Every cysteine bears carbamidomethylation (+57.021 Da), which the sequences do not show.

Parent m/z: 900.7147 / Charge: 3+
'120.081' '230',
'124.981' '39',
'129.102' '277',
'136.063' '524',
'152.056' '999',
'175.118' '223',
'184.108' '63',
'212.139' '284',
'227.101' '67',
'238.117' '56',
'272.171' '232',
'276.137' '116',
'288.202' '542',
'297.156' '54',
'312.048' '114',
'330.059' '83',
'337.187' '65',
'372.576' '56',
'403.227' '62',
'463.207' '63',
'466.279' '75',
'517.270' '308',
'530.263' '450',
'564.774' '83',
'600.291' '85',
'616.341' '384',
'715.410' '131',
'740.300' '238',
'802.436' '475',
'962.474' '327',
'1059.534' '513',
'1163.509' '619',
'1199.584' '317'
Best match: M[+15.9949]KPPAACAGDMADAAS[+79.9663]PCSVVNDLR
Est. probability: 65%
Not ruled out: MKPPAACAGDM[+15.9949]ADAAS[+79.9663]PCSVVNDLR 35%
The doubt is over which residue is modified.
Source protein: Thimet oligopeptidase (THOP1, P52888) | Neutral mass: 2699.122 Da
Peak annotations (best match): 175.12 = y1, 288.20 = y2, 403.23 = y3, 517.27 = y4, 616.34 = y5, 715.41 = y6, 802.44 = y7, 962.47 = y8, 1059.53 = y9, 530.26 = y9^2, 276.14 = b2, 564.77 = y10-H3PO4^2, 1199.58 = y11-H3PO4, 600.29 = y11-H3PO4^2, 212.14 = b2-CH4SO, 337.19 = internal PPAA

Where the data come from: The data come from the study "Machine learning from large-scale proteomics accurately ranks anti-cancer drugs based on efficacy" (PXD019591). Origin (species): Homo sapiens. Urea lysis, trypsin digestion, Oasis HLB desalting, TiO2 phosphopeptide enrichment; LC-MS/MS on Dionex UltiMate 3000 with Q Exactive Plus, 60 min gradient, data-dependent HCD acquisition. Sample details: material: cancer cell line. For digestion, trypsin was used. Spectra were acquired on Q Exactive Plus.